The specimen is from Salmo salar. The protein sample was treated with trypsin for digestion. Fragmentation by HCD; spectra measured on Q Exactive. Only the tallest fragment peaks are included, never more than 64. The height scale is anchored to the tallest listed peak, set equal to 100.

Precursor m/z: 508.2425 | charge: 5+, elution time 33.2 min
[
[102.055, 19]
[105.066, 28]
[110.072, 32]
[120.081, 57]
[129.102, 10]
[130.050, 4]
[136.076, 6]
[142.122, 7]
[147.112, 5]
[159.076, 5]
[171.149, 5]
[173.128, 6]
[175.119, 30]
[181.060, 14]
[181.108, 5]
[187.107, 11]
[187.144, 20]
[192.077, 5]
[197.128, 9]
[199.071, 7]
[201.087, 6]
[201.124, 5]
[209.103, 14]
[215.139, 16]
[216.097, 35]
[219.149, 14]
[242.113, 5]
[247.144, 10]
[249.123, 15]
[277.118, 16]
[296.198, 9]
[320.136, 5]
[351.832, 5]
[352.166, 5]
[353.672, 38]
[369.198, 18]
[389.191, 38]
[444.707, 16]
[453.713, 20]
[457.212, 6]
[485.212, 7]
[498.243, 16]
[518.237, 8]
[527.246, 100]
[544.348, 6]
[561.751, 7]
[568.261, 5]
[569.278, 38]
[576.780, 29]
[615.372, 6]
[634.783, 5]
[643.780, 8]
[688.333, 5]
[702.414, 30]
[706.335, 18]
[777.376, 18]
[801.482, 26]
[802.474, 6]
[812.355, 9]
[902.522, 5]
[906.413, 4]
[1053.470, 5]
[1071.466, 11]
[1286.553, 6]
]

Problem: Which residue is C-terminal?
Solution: Arginine [R].

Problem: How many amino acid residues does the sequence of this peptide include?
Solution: 23 amino acid residues.

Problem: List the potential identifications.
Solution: SQGTTPFHETAEVVFEAHAEGHR (confident, 99%)

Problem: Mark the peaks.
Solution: [(102.055, "imm. E"), (110.072, "imm. H"), (120.081, "imm. F"), (159.076, "GT internal"), (175.119, "y1"), (181.108, "AH-CO internal"), (199.071, "b2-NH3"), (201.087, "AE internal"), (209.103, "AH internal"), (216.097, "b2"), (219.149, "VF-CO internal"), (247.144, "VF internal"), (249.123, "FE-CO internal"), (277.118, "FE internal"), (351.832, "y9^3+"), (352.166, "y9^3+ 13C"), (353.672, "y6^2+"), (369.198, "y3"), (389.191, "y7^2+"), (444.707, "y8-H2O^2+"), (453.713, "y8^2+"), (485.212, "FEAH internal"), (498.243, "y4"), (518.237, "y9-H2O^2+"), (527.246, "y9^2+"), (568.261, "y10-NH3^2+"), (569.278, "y5"), (576.780, "y10^2+"), (634.783, "b12-H2O^2+"), (643.780, "b12^2+"), (688.333, "y18^3+"), (706.335, "y6"), (777.376, "y7"), (906.413, "y8"), (1053.470, "y9"), (1286.553, "b12")]

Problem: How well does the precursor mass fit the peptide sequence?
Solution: The calculated m/z is 508.2419, so the error is +1.2 ppm.

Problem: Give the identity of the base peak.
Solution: At m/z 527.246: y9^2+, corresponding to the last 9 residues (FEAHAEGHR), charge 2+.

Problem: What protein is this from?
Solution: Transthyretin (ttr, A0A1S3KJI0), residues 103 to 125.

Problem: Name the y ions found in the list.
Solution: y1, y3, y4, y5, y6, y7, y8, y9, y10 and y18.